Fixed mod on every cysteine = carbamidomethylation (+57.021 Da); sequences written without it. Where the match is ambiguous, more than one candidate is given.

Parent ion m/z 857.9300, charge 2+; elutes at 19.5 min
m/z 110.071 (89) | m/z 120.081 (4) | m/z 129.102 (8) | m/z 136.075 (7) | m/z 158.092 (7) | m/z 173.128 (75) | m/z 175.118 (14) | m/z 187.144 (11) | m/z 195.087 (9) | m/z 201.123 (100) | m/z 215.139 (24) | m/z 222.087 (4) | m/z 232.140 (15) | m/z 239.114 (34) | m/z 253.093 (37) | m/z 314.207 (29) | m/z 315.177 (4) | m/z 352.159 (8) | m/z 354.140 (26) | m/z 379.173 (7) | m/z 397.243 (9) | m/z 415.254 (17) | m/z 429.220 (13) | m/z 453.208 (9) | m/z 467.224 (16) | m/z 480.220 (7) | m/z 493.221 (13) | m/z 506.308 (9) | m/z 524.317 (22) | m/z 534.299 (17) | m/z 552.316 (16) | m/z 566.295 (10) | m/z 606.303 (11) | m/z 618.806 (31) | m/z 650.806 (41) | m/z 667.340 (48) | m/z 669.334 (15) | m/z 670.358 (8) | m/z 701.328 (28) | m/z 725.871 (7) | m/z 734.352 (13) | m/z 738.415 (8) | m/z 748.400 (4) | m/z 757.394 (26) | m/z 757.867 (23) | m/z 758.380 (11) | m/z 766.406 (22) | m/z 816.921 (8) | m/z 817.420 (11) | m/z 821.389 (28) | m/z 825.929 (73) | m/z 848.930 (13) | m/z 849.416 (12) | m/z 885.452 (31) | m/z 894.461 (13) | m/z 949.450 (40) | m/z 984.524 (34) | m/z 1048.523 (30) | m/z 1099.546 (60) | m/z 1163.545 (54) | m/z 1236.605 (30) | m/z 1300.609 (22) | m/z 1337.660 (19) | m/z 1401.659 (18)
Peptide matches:
* SILTHDVQSQLNM(+15.99)GR (near certain)
Elemental formula: C70H119N23O25S
Precursor mass error: -0.8 ppm
Bonds covered: 13 of 14
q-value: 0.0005
Species: Homo sapiens
Cleavage: one end was not made by the enzyme
Order not fixed by the main ion series: S1-I2
Marked peaks: 110.071 = imm(H), 158.092 = y1-NH3, 173.128 = a2, 175.118 = y1, 187.144 = int LT-CO, 201.123 = b2, 215.139 = int LT, 232.140 = y2, 239.114 = int TH, 253.093 = int HD, 314.207 = b3, 315.177 = y3-CH4SO, 352.159 = int HDV, 354.140 = int THD, 379.173 = y3, 397.243 = b4-H2O, 415.254 = b4, 429.220 = y4-CH4SO, 453.208 = int THDV, 467.224 = int LTHD, 480.220 = int HDVQ, 493.221 = y4, 524.317 = a5, 534.299 = b5-H2O, 552.316 = b5, 606.303 = y5, 618.806 = y11-CH4SO 2+, 650.806 = y11 2+, 667.340 = b6, 669.334 = y12-CH4SO 2+, 670.358 = y6-CH4SO, 701.328 = y12 2+, 725.871 = y13-CH4SO 2+, 734.352 = y6, 738.415 = a7, 748.400 = b7-H2O, 757.394 = y7-CH4SO, 757.867 = y13 2+, 766.406 = b7, 821.389 = y7, 825.929 = precursor-CH4SO 2+, 848.930 = precursor-H2O 2+, 849.416 = precursor-NH3 2+, 885.452 = y8-CH4SO, 894.461 = b8, 949.450 = y8, 984.524 = y9-CH4SO, 1048.523 = y9, 1099.546 = y10-CH4SO, 1163.545 = y10, 1236.605 = y11-CH4SO, 1300.609 = y11, 1337.660 = y12-CH4SO, 1401.659 = y12

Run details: This one is from Homo sapiens. Sample details: strain: HEK293T; material: cell lysate; genotype: transient expression of GFP-TLNRD1; treatment: GFP-TLNRD1 bait; medium: DMEM with 10% fetal bovine serum; extract: GFP-Trap pulldown. enzyme=trypsin. Fragmentation by HCD; spectra measured on Orbitrap Fusion Lumos.